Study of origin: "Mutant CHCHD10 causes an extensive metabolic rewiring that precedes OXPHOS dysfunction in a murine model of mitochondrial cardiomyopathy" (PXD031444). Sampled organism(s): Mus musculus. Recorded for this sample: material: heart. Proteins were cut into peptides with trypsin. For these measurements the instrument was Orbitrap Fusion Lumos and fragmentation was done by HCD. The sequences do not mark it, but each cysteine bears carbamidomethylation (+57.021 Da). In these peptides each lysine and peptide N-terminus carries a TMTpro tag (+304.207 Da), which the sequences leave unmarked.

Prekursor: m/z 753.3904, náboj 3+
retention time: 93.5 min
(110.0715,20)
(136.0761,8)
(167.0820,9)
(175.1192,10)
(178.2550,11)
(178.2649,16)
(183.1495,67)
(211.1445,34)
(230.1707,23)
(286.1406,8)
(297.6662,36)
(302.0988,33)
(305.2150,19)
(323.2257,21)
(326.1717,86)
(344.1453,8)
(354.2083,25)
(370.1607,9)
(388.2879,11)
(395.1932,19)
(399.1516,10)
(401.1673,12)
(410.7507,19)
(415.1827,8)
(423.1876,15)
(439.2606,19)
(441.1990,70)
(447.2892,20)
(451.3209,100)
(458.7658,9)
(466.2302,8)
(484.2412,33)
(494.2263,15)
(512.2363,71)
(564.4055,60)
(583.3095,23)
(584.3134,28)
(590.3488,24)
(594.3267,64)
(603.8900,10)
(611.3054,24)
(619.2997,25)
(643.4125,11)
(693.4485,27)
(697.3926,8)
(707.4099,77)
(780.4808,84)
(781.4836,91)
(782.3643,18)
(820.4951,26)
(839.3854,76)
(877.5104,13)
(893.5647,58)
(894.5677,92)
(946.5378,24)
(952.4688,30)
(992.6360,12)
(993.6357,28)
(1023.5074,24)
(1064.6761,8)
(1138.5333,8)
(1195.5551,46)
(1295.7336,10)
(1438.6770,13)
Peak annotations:
ion	m/z
y1	175.1192
y5	619.2997
y6	782.3643
y7	839.3854
y8	952.4688
y9	1023.5074
y10	1138.5333
y11	1195.5551
y14	1438.6770
b2	447.2892
b3	594.3267
b4	707.4099
b5	820.4951
b6	877.5104
b4-CH4SO	643.4125
b7-H2O	946.5378
Y immonium	136.0761
tag ion	305.2150
Rank 1: AAM(ox)LLGSVGDALGYGNICR - 0.99
Modifications: oxidation on M3 | Mass error: -1.1 ppm | Share of listed intensity explained: 27% | Cleavages seen: 13 of 18 | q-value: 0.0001 | From protein: Inactive ADP-ribosyltransferase ARH2 (Adprhl1, Q8BGK2) | Location: 6-24 | Neutral mass: 2257.149 Da | Residues the ladder does not order: A1-A2, S7-V8, G15-C18